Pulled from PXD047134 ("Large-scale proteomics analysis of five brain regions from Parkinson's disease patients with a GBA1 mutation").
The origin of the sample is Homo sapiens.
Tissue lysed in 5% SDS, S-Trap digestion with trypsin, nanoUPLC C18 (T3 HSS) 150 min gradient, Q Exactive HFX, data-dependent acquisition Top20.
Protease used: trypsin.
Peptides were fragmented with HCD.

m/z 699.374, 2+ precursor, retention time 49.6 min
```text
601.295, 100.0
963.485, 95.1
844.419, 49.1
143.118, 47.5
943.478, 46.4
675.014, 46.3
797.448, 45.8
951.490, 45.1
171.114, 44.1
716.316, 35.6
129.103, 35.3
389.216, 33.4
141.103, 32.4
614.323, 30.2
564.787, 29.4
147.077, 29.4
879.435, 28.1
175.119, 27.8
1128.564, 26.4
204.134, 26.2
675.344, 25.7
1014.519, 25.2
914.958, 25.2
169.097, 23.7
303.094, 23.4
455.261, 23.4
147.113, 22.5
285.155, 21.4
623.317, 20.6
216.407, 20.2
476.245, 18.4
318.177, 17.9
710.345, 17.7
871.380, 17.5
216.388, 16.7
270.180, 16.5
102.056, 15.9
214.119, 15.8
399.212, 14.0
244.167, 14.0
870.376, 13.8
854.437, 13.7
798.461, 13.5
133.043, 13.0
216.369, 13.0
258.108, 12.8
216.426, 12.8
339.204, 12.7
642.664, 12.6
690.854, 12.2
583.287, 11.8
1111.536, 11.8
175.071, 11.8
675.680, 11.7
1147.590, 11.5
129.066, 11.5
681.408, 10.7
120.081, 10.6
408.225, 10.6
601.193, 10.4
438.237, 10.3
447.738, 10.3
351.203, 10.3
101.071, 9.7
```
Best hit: GIVNAVKDPDANGK - very strong
PTMs: none
Molecular formula: C59H100N18O21
Theoretical neutral mass: 1396.7310 Da
Intensity explained: 48%
Backbone bonds with an ion: 11 of 13
Species: Homo sapiens
Neutral mass: 1396.733 Da
Residues whose order the peaks leave open: G1-I2, P9-D10
Ion assignments: 129.103 [y(1)-H2O+], 143.118 [a(2)+], 147.113 [y(1)+], 171.114 [b(2)+], 204.134 [y(2)+], 214.119 [internal-VN], 270.180 [b(3)+], 285.155 [internal-VNA], 318.177 [y(3)+], 389.216 [y(4)+], 438.237 [b(5)-NH3+], 455.261 [b(5)+], 564.787 [y(11)++], 583.287 [y(6)-H2O+], 601.295 [y(6)+], 614.323 [y(12)++], 690.854 [prec-NH3++], 716.316 [y(7)+], 797.448 [b(8)+], 844.419 [y(8)+], 943.478 [y(9)+], 1014.519 [y(10)+], 1111.536 [y(11)-NH3+], 1128.564 [y(11)+]
Likely co-fragmented peptide: SSTSSDHFSASEC[Carbamidomethyl]SSQGGFK, 3+, precursor 698.29. Ions: 175.071 [b(2)+], 351.203 [y(3)+], 408.225 [y(4)+], 623.317 [y(6)+], 710.345 [y(7)+], 870.376 [y(8)+]